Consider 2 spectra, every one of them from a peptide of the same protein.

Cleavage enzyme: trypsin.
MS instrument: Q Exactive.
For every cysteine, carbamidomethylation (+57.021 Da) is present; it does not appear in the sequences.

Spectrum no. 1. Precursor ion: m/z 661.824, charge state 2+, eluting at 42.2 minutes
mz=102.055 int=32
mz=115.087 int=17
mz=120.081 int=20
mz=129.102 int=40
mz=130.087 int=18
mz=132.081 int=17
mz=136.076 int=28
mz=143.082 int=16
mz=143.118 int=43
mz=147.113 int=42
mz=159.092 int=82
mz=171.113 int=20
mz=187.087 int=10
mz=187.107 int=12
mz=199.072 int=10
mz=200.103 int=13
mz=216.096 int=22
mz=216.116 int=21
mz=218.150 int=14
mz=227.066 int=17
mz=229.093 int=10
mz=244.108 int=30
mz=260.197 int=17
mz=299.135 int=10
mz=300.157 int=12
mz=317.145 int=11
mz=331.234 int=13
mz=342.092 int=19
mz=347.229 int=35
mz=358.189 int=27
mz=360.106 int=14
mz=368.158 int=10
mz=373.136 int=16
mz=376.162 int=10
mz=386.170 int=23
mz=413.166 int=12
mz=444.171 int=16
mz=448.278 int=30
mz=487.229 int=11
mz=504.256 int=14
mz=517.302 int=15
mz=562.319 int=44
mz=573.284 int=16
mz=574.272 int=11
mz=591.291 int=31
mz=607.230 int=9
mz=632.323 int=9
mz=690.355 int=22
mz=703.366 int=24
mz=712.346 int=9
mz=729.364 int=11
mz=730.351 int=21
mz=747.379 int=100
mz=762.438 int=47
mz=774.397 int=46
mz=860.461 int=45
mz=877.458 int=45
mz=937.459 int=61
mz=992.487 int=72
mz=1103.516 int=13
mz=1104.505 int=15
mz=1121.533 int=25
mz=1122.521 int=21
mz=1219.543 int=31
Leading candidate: AAGWYAADADIAK
Confidence: firm, 99%
Next best: -
What each peak is:
mz=102.055 int=32 <?>
mz=115.087 int=17 <a2>
mz=120.081 int=20 <?>
mz=129.102 int=40 <y1-H2O>
mz=130.087 int=18 <y1-NH3>
mz=132.081 int=17 <?>
mz=136.076 int=28 <imm Y>
mz=143.082 int=16 <b2>
mz=143.118 int=43 <?>
mz=147.113 int=42 <y1>
mz=159.092 int=82 <imm W>
mz=171.113 int=20 <?>
mz=187.087 int=10 <?>
mz=187.107 int=12 <?>
mz=199.072 int=10 <?>
mz=200.103 int=13 <b3>
mz=216.096 int=22 <?>
mz=216.116 int=21 <?>
mz=218.150 int=14 <y2>
mz=227.066 int=17 <?>
mz=229.093 int=10 <?>
mz=244.108 int=30 <?>
mz=260.197 int=17 <?>
mz=299.135 int=10 <?>
mz=300.157 int=12 <internal ADI>
mz=317.145 int=11 <?>
mz=331.234 int=13 <y3>
mz=342.092 int=19 <?>
mz=347.229 int=35 <?>
mz=358.189 int=27 <?>
mz=360.106 int=14 <?>
mz=368.158 int=10 <?>
mz=373.136 int=16 <internal ADAD>
mz=376.162 int=10 <?>
mz=386.170 int=23 <?>
mz=413.166 int=12 <?>
mz=444.171 int=16 <?>
mz=448.278 int=30 <?>
mz=487.229 int=11 <?>
mz=504.256 int=14 <?>
mz=517.302 int=15 <y5>
mz=562.319 int=44 <?>
mz=573.284 int=16 <?>
mz=574.272 int=11 <?>
mz=591.291 int=31 <?>
mz=607.230 int=9 <?>
mz=632.323 int=9 <y6>
mz=690.355 int=22 <?>
mz=703.366 int=24 <y7>
mz=712.346 int=9 <?>
mz=729.364 int=11 <?>
mz=730.351 int=21 <?>
mz=747.379 int=100 <?>
mz=762.438 int=47 <?>
mz=774.397 int=46 <y8>
mz=860.461 int=45 <?>
mz=877.458 int=45 <?>
mz=937.459 int=61 <y9>
mz=992.487 int=72 <?>
mz=1103.516 int=13 <?>
mz=1104.505 int=15 <?>
mz=1121.533 int=25 <?>
mz=1122.521 int=21 <?>
mz=1219.543 int=31 <?>
Further peaks fit a co-eluting peptide: KNNFSVGIEDDVTNTSIK [z=3] - y2 at 260.197, y3 at 347.229, y4 at 448.278, b4 at 504.256, y5 at 562.319, b5 at 591.291, b6 at 690.355, b7 at 747.379, y7 at 762.438, b8 at 860.461, y8 at 877.458, y9 at 992.487, y10 at 1121.533

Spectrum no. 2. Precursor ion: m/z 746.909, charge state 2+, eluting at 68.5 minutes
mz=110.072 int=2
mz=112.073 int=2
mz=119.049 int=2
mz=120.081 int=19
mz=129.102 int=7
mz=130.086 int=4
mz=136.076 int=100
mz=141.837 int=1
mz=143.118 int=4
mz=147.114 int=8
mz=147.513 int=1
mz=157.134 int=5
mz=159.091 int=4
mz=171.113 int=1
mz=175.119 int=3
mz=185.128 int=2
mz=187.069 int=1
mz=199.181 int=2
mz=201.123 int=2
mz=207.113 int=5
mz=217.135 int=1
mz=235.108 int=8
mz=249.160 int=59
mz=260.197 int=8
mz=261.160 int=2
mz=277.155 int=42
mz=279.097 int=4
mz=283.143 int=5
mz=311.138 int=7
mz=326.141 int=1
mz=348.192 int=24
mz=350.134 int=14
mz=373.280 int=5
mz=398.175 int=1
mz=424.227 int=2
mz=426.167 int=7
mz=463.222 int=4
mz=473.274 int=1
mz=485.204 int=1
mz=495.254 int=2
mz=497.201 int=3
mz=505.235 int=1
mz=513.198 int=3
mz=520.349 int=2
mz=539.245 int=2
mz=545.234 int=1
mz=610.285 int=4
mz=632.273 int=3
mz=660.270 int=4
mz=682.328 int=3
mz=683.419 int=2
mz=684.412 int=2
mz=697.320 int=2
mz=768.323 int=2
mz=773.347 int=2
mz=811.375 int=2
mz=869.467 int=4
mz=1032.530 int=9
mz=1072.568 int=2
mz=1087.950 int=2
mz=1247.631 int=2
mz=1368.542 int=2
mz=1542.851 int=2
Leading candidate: LYALYADYFILK
Confidence: firm, 99%
Next best: -
What each peak is:
mz=110.072 int=2 <?>
mz=112.073 int=2 <?>
mz=119.049 int=2 <?>
mz=120.081 int=19 <imm F>
mz=129.102 int=7 <y1-H2O>
mz=130.086 int=4 <y1-NH3>
mz=136.076 int=100 <imm Y>
mz=141.837 int=1 <?>
mz=143.118 int=4 <?>
mz=147.114 int=8 <y1>
mz=147.513 int=1 <?>
mz=157.134 int=5 <internal AL-CO>
mz=159.091 int=4 <?>
mz=171.113 int=1 <?>
mz=175.119 int=3 <?>
mz=185.128 int=2 <internal AL>
mz=187.069 int=1 <internal AD>
mz=199.181 int=2 <?>
mz=201.123 int=2 <?>
mz=207.113 int=5 <internal YA-CO>
mz=217.135 int=1 <?>
mz=235.108 int=8 <internal YA>
mz=249.160 int=59 <a2>
mz=260.197 int=8 <y2>
mz=261.160 int=2 <internal FI>
mz=277.155 int=42 <b2>
mz=279.097 int=4 <internal DY>
mz=283.143 int=5 <internal YF-CO>
mz=311.138 int=7 <internal YF>
mz=326.141 int=1 <?>
mz=348.192 int=24 <b3>
mz=350.134 int=14 <internal YAD>
mz=373.280 int=5 <y3>
mz=398.175 int=1 <?>
mz=424.227 int=2 <?>
mz=426.167 int=7 <internal DYF>
mz=463.222 int=4 <internal LYAD>
mz=473.274 int=1 <?>
mz=485.204 int=1 <?>
mz=495.254 int=2 <?>
mz=497.201 int=3 <internal ADYF>
mz=505.235 int=1 <?>
mz=513.198 int=3 <internal YADY>
mz=520.349 int=2 <y4>
mz=539.245 int=2 <?>
mz=545.234 int=1 <?>
mz=610.285 int=4 <?>
mz=632.273 int=3 <?>
mz=660.270 int=4 <?>
mz=682.328 int=3 <?>
mz=683.419 int=2 <y5>
mz=684.412 int=2 <?>
mz=697.320 int=2 <?>
mz=768.323 int=2 <?>
mz=773.347 int=2 <?>
mz=811.375 int=2 <?>
mz=869.467 int=4 <y7>
mz=1032.530 int=9 <y8>
mz=1072.568 int=2 <?>
mz=1087.950 int=2 <?>
mz=1247.631 int=2 <?>
mz=1368.542 int=2 <?>
mz=1542.851 int=2 <?>

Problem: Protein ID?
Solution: Lipoprotein (TPE_2719, S6A5A2, Treponema pedis).

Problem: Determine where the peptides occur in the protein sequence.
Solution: LYALYADYFILK (87-98), AAGWYAADADIAK (254-266).

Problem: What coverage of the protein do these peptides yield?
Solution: Together they cover 25 out of 356 residues (7%).